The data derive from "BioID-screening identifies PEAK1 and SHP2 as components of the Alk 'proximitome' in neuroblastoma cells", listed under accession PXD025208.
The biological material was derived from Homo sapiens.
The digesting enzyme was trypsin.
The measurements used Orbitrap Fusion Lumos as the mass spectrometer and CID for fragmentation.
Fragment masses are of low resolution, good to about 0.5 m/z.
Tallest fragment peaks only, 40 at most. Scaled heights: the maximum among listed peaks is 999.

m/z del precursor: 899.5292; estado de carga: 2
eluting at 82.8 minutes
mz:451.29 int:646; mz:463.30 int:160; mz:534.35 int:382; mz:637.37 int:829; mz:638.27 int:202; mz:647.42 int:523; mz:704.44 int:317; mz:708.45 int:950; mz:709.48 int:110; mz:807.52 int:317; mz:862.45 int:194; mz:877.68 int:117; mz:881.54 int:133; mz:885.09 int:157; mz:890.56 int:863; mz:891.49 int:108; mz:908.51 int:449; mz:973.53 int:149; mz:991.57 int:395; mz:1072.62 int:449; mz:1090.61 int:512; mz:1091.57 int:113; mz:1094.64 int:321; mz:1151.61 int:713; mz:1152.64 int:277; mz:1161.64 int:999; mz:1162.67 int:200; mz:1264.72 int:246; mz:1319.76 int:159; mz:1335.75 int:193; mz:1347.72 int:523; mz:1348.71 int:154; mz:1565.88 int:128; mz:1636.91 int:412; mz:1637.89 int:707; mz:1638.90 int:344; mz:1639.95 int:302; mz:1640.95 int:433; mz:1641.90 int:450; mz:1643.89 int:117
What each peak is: y1 +K(tmtpro) (451.29); y2 +W (637.37); y3 +A (708.45); y4 +V (807.52); y5 +T (908.51); y6 +W (1094.64); y7 +G (1151.61); y8 +L (1264.72); y9 +A (1335.75); b2 +(tmtpro)-GT (463.30); b3 +A (534.35); b4 +L (647.42); b5 +G (704.44); b7 +WT (991.57); b8 +V (1090.61); b9 +A (1161.64); b10 +W (1347.72); b7-H2O (973.53); b8-H2O (1072.62); a6 (862.45); a10 (1319.76); parent-H2O 2+ (890.56); y2 iso1 (638.27); y3 iso1 (709.48); b8 iso1 (1091.57); y7 iso1 (1152.64); b9 iso1 (1162.67); b10 iso1 (1348.71)
First choice: (tmtpro)-GTALGWTVAWK(tmtpro)
Certainty: high, 99%
Lower-ranked matches: none found
Modifications: a TMTpro tag on the N-terminus and a TMTpro tag on K11 | Formula: C73[13C]14H134N16[15N]4O20 | Theoretical neutral mass: 1797.0434 Da | Mass error: +0.2 ppm | Bond coverage: 9 of 10 | Protein: Streptavidin (P22629) | Location: 94-104 | Protein's organism: Streptomyces avidinii